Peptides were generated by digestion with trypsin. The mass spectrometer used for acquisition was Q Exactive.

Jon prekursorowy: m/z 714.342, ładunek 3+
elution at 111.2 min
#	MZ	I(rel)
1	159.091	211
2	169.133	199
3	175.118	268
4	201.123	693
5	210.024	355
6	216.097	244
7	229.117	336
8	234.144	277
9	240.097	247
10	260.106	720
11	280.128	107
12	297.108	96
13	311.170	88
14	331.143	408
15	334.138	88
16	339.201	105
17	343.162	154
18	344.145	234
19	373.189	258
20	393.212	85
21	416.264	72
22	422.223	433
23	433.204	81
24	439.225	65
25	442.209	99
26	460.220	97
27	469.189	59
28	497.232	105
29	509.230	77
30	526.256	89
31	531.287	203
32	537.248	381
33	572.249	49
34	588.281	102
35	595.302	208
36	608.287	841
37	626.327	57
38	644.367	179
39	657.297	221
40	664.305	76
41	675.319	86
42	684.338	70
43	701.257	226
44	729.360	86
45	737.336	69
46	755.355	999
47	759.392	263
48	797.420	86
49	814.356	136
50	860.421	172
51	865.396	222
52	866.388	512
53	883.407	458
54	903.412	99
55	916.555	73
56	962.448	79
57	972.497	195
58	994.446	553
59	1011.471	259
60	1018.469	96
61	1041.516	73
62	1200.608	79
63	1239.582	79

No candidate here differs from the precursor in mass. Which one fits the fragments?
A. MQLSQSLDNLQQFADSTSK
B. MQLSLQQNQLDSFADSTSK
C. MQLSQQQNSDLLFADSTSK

Choice A (MQLSQSLDNLQQFADSTSK).

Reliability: confident
Marked peaks:
- y2, 234.144
- y4, 422.223
- y5, 537.248
- y6, 608.287
- y7, 755.355
- y8, 883.407
- y8^2, 442.209
- y9, 1011.471
- b2, 260.106
- b3, 373.189
- b4, 460.220
- b5, 588.281
- b8, 903.412
- y7-H2O, 737.336
- y8-H2O, 865.396
- y8-NH3, 866.388
- y8-H2O^2, 433.204
- y9-NH3, 994.446
- y9-H2O^2, 497.232
- b6-H2O, 657.297
- int. LS, 201.123
- int. SQ, 216.097
- int. LD, 229.117
- int. FAD, 334.138
- int. LDN, 343.162